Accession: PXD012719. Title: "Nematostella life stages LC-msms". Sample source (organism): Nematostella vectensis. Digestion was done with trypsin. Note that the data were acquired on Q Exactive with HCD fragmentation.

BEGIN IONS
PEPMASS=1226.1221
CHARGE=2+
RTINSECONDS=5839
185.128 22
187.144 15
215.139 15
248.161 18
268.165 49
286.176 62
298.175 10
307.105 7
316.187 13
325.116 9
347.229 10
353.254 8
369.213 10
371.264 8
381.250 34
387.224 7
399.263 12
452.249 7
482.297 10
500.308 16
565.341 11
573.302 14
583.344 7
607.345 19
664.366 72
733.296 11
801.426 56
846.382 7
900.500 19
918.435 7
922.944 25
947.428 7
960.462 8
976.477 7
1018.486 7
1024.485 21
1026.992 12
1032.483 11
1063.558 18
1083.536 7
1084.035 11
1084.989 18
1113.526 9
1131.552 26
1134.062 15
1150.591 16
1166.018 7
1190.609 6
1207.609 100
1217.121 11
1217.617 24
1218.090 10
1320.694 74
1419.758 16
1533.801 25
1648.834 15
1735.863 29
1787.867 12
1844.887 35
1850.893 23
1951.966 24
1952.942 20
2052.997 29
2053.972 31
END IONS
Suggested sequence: AITITTDSDNVIGSYVHGPYVTK
Posterior probability: 0.99
Not ruled out: none
Theoretical neutral mass: 2450.2329 Da | Share of listed intensity explained: 79% | Bond coverage: 20 of 22 | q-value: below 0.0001 | Observed mass: 2450.230 Da | Residues the ladder does not order: P19-Y20, T22-K23
Matched peaks:
y11	1207.609
y12	1320.694
y6	664.366
b3	286.176
y7	801.426
b3-H2O	268.165
b18	1844.887
b4-H2O	381.250
y19	2052.997
y16	1735.863
b11	1131.552
y14	1533.801
prec-NH3^2	1217.617
y17	1850.893
b2	185.128
y8	900.500
y5	607.345
y9	1063.558
y2	248.161
b5	500.308
y10	1150.591
y13	1419.758
internal IT	215.139
y21^2	1134.062
internal IT-CO	187.144
y15	1648.834
internal TIT	316.187
b4	399.263
b17	1787.867
y19^2	1026.992
b10	1032.483
y20^2 13C	1084.035
prec-H2O^2	1217.121
internal TIT-H2O	298.175
b5-H2O	482.297
y3	347.229
a4	371.264
y20^2	1083.536
b9	918.435
b6-H2O	583.344
y18^2	976.477
y19-NH3^2	1018.486
y22^2	1190.609